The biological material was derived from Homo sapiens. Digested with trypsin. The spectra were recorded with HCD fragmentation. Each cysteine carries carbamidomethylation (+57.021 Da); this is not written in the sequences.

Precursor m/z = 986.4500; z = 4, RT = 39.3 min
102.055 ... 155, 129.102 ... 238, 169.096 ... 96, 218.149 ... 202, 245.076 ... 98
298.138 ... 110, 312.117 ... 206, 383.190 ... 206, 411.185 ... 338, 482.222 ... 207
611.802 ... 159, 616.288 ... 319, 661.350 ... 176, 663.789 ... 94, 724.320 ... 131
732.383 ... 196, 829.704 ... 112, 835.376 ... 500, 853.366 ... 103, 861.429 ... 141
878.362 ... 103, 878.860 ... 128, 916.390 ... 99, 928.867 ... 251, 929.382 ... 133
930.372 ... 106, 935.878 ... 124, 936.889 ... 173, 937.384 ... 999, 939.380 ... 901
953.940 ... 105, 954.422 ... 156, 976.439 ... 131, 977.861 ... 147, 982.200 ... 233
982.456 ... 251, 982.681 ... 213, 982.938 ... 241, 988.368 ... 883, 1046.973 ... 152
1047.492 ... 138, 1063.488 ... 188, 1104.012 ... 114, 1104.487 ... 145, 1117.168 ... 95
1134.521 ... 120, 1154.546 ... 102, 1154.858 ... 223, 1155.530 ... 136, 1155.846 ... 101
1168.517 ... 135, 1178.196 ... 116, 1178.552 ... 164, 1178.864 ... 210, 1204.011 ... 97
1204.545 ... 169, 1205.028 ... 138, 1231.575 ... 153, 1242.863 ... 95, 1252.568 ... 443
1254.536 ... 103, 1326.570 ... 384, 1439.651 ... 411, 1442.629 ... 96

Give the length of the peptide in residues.
The peptide has 37 residues.

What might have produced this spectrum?
[Gln->pyro-Glu]-QAEVANQETKEDLPAENGETKTEESPASDEAGEKEAK, almost certain, 99%

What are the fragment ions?
102.06 imm. E | 129.10 y_1-H2O | 169.10 internal PA | 218.15 y_2 | 245.08 internal ED | 298.14 internal PAE | 312.12 b_3 | 383.19 a_4 | 411.19 b_4 | 482.22 b_5 | 616.29 y_12²⁺ | 661.35 y_6 | 663.79 b_12²⁺ | 724.32 b_7 | 732.38 y_7 | 835.38 y_24³⁺ | 853.37 b_8 | 861.43 y_8 | 937.38 b_9-NH3 | 953.94 y_18²⁺ | 954.42 b_9 | 976.44 y_9 | 982.20 precursor-NH3⁴⁺ | 982.46 precursor-NH3⁴⁺ iso1 | 1046.97 y_20²⁺ | 1063.49 y_10 | 1104.01 y_21²⁺ | 1134.52 y_11 | 1168.52 y_22²⁺ | 1178.20 y_33³⁺ | 1231.58 y_12 | 1252.57 y_24²⁺ | 1326.57 b_12 | 1439.65 b_13

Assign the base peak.
m/z 937.384 = b_9-NH3; the first 9 residues (QAEVANQET), charge 1+ after loss of ammonia.

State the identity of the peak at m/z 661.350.
Peak at m/z 661.350, assigned y_6: the last 6 residues (GEKEAK), charge 1+.

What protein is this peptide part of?
Non-histone chromosomal protein HMG-14 (HMGN1, P05114), residues 62 to 98.